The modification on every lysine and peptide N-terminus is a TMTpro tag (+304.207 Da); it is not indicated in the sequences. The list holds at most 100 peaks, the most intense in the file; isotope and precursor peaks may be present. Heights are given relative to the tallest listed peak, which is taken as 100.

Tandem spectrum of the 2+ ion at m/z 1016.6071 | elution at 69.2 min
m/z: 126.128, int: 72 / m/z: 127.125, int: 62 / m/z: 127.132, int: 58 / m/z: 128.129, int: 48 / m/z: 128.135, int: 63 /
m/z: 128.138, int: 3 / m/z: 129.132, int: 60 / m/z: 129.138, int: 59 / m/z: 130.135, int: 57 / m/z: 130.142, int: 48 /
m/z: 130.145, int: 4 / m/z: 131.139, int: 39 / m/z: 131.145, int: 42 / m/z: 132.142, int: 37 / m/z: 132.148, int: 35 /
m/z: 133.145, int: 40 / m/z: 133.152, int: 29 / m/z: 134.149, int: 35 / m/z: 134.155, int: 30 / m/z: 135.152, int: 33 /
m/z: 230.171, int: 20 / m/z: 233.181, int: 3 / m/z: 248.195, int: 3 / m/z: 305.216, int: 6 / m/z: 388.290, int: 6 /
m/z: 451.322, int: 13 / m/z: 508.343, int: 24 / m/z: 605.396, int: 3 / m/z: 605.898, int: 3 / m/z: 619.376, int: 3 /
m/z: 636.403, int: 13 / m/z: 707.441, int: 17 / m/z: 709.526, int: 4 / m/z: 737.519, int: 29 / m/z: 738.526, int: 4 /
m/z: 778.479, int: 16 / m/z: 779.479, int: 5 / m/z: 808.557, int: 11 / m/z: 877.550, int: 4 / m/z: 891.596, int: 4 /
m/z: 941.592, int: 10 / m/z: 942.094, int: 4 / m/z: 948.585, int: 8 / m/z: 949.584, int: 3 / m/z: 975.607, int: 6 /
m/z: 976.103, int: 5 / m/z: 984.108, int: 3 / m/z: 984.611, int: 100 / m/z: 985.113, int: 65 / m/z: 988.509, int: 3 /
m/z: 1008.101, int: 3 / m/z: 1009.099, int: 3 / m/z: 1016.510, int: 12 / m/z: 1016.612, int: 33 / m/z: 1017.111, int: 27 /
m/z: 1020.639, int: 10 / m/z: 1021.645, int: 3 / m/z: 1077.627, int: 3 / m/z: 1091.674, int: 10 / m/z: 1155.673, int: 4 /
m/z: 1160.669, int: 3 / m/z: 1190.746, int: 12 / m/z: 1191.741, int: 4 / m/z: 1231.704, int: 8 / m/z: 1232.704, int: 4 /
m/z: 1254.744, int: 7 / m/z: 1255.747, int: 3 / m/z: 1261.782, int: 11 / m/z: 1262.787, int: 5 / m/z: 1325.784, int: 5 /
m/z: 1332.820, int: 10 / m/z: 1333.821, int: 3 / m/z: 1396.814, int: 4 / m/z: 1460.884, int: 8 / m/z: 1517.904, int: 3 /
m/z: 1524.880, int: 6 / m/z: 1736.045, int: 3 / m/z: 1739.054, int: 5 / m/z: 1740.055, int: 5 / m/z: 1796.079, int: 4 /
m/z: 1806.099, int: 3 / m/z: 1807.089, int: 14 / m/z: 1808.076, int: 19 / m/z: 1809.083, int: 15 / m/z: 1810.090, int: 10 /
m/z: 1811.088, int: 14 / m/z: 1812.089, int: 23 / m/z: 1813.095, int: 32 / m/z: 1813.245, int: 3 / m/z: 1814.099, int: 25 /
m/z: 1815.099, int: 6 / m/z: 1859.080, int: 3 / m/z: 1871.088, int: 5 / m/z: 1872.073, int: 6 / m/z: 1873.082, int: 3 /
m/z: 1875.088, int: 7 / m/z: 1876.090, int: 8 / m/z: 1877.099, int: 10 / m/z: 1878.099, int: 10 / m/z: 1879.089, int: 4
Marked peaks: y1 +K at 451.322, y2 +G at 508.343, y3 +Q at 636.403, y4 +A at 707.441, y5 +A at 778.479, y6 +V at 877.550, y7 +A at 948.585, y8 +E at 1077.627, b1 +K at 737.519, b2 +A at 808.557, b5 +M(ox)EA at 1155.673, b6 +V at 1254.744, b7 +A at 1325.784, b8 +A at 1396.814, b9 +Q at 1524.880, y3-NH3 at 619.376, y9-CH4SO at 1160.669, y10-CH4SO at 1231.704, b3-CH4SO at 891.596, b4-CH4SO at 1020.639, b5-CH4SO at 1091.674, b6-CH4SO at 1190.746, b7-CH4SO at 1261.782, b8-CH4SO at 1332.820, b9-CH4SO at 1460.884, b10-CH4SO at 1517.904, a1 at 709.526, precursor-CH4SO++ at 984.611, precursor-NH3++ at 1008.101, precursor++ at 1016.612, whole tag at 305.216, reporter ion at 126.128, reporter ion at 127.125, reporter ion at 127.132, reporter ion at 128.129, reporter ion at 128.135, reporter ion at 128.138, reporter ion at 129.132, reporter ion at 129.138, reporter ion at 130.135, reporter ion at 130.142, reporter ion at 130.145, reporter ion at 131.139, reporter ion at 131.145, reporter ion at 132.142, reporter ion at 132.148, reporter ion at 133.145, reporter ion at 133.152, reporter ion at 134.149, reporter ion at 134.155, reporter ion at 135.152, b1 M+1 at 738.526, y5 M+1 at 779.479, y7 M+1 at 949.584, precursor-CH4SO++ M+1 at 985.113, precursor++ M+1 at 1017.111, b4-CH4SO M+1 at 1021.645, b6-CH4SO M+1 at 1191.741, y10-CH4SO M+1 at 1232.704, b6 M+1 at 1255.747, b7-CH4SO M+1 at 1262.787, b8-CH4SO M+1 at 1333.821
Top candidate: KAM(ox)EAVAAQGK (0.99)
Mods: oxidation on M3 | Elemental formula: C70[13C]21H157N17[15N]6O25S | Calculated monoisotopic mass: 2031.1968 Da | Precursor error: +1.4 ppm | Explained intensity: 81%

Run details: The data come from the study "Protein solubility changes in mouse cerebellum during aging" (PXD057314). Taxonomy: Mus musculus. Sample conditions: run type: fraction series; material: cerebellum; fraction: 20. The sample was digested using trypsin. Instrument: Orbitrap Exploris 480 (fragmentation by HCD).